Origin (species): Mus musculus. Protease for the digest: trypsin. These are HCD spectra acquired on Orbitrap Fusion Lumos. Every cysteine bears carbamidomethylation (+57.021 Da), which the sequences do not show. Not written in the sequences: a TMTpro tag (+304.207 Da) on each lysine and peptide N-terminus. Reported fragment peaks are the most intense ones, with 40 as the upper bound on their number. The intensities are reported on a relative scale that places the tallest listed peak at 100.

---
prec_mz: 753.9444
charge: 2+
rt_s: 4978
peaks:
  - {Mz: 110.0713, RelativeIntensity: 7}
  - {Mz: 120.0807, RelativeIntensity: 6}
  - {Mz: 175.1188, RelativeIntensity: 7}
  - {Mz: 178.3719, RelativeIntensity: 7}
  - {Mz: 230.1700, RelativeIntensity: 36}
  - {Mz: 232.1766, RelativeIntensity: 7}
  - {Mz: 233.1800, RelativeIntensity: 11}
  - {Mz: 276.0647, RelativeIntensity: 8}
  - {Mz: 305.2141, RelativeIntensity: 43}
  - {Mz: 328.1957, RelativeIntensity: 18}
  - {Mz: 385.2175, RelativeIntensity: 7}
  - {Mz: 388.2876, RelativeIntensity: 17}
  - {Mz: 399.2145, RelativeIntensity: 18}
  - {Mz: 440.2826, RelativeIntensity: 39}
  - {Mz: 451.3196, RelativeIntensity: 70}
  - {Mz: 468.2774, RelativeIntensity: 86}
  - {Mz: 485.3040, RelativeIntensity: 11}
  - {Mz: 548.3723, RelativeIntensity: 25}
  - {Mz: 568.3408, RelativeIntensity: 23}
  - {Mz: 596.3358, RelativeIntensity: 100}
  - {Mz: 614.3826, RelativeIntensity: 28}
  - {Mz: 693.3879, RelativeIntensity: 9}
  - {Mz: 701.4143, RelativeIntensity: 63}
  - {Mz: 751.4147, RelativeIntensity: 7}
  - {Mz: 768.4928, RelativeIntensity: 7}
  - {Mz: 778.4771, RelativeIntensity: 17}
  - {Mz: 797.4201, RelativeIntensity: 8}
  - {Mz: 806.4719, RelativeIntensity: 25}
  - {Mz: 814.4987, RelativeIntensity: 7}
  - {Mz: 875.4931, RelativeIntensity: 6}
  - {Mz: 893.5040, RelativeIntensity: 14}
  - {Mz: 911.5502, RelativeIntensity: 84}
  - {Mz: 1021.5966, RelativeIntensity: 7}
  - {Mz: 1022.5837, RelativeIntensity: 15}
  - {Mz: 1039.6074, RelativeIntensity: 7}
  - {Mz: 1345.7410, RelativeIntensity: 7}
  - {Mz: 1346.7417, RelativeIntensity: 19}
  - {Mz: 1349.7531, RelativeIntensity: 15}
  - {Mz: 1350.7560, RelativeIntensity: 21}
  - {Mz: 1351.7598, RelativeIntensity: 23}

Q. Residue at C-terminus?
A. Lysine (K).

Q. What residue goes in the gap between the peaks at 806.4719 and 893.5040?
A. Measured gap 87.0321 versus residue mass 87.0320: a match to serine (S).

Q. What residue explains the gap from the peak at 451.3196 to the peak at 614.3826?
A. gap=163.0630; residue=tyrosine (Y); residue mass=163.0633

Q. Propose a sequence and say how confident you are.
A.
1. YQPISYK - high

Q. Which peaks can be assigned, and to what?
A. {"596.3358": "b2", "468.2774": "b1", "911.5502": "y5", "451.3196": "y1", "701.4143": "y3", "305.2141": "whole tag", "440.2826": "a1", "614.3826": "y2", "806.4719": "b4", "568.3408": "a2", "778.4771": "a4", "1022.5837": "y6-17", "893.5040": "b5", "693.3879": "b3", "1021.5966": "y6-18", "814.4987": "y4", "1039.6074": "y6", "875.4931": "b5-18"}

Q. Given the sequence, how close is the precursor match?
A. By calculation the m/z is 753.9442, which means an error of +0.2 ppm.

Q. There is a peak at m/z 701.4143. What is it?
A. At m/z 701.4143: y3, corresponding to the last 3 residues (SYK), charge 1+.

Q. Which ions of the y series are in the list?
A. y1, y2, y3, y4, y5 and y6.